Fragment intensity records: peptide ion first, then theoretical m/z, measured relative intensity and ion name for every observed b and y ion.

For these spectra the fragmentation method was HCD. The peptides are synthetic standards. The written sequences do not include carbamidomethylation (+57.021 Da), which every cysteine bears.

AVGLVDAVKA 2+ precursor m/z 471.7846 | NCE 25
171.113 41 b2
218.150 10 y2
228.134 13 b3
301.679 1 y6^2+
317.218 3 y3
341.218 9 b4
386.732 1 y8^2+
388.255 4 y4
436.266 6 y9^2+
440.287 3 b5
503.282 14 y5
555.314 9 b6
602.351 27 y6
626.351 3 b7
715.435 6 y7
725.419 2 b8
772.456 100 y8
871.525 2 y9

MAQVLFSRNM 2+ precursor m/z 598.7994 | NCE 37
150.058 8 y1
203.085 19 b2
264.101 6 y2
331.143 50 b3
420.202 5 y3
430.212 7 b4
507.234 34 y4
654.303 77 y5
767.387 100 y6
866.455 65 y7
933.497 1 b8
994.514 23 y8
1065.551 13 y9

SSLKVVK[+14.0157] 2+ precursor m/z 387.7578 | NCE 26
161.128 43 y1
175.071 31 b2
244.184 7 y4^2+
260.197 24 y2
300.726 50 y5^2+
344.242 90 y6^2+
359.265 67 y3
416.250 17 b4
487.360 100 y4
515.319 17 b5
600.444 77 y5
614.387 11 b6
687.476 13 y6

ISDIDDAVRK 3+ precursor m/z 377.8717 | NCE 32
201.123 57 b2
237.163 5 y4^2+
294.677 3 y5^2+
303.214 10 y2
316.150 6 b3
352.190 8 y6^2+
402.282 15 y3
408.732 19 y7^2+
466.246 11 y8^2+
473.319 38 y4
509.762 13 y9^2+
588.346 46 y5
703.373 100 y6
816.457 23 y7
931.484 3 y8

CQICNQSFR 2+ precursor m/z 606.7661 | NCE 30
175.119 16 y1
289.096 73 b2
322.187 7 y2
402.181 19 b3
406.179 2 y6^2+
409.219 19 y3
537.278 9 y4
651.321 32 y5
811.352 100 y6
924.436 98 y7
1052.494 2 y8